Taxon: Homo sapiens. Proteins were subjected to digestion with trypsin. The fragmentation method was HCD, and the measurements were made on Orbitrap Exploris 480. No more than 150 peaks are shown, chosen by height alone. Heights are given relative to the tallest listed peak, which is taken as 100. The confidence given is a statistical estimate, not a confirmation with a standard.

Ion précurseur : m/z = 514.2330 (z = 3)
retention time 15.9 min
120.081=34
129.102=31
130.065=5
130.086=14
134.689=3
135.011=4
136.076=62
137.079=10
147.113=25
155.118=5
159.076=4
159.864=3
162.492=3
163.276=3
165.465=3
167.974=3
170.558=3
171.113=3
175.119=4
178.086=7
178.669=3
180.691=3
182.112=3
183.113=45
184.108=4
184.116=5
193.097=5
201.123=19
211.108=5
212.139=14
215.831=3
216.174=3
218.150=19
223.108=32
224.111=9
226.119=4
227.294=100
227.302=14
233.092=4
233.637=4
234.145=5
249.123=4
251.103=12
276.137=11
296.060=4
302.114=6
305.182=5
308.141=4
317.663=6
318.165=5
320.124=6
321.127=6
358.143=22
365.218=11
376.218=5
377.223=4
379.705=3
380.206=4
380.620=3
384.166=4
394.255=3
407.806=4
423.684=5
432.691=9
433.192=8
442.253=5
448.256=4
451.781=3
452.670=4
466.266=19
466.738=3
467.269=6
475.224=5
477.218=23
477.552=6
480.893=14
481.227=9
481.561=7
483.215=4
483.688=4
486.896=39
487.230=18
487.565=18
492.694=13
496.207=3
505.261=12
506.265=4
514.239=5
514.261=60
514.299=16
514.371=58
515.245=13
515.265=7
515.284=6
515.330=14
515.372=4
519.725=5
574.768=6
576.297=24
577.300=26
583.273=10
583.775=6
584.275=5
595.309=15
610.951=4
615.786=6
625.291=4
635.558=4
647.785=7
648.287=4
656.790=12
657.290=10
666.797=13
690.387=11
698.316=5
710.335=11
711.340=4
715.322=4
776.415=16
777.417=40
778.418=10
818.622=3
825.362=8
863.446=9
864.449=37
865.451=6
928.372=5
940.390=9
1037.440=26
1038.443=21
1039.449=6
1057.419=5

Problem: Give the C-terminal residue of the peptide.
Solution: The residue is lysine (K).

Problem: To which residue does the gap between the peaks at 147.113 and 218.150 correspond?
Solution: The interval measures 71.037 and matches alanine (A), residue mass 71.037.

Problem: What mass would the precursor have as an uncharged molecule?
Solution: Using (m/z − 1.00728) × 3, the mass is 1539.677 Da.

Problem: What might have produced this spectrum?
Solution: EVM[Oxidation]KPDDDETFAK (0.99)

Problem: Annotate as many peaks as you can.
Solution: 120.081: imm(F); 129.102: y1-H2O; 130.086: y1-NH3; 147.113: y1; 183.113: y3²⁺; 201.123: a2; 211.108: b2-H2O; 218.150: y2; 233.637: y4²⁺; 358.143: b3-H2O; 365.218: y3; 448.256: y4-H2O; 466.266: y4; 467.269: y4 iso1; 577.300: y5-H2O; 583.273: y10²⁺; 583.775: y10²⁺ iso1; 584.275: y10²⁺ iso2; 595.309: y5; 647.785: y11-H2O²⁺; 648.287: y11-H2O²⁺ iso1; 656.790: y11²⁺; 657.290: y11²⁺ iso1; 698.316: b6-H2O; 710.335: y6; 711.340: y6 iso1; 825.362: y7; 928.372: b8-H2O; 940.390: y8; 1037.440: y9; 1038.443: y9 iso1; 1039.449: y9 iso2; 1057.419: b9-H2O

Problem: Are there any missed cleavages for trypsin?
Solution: None.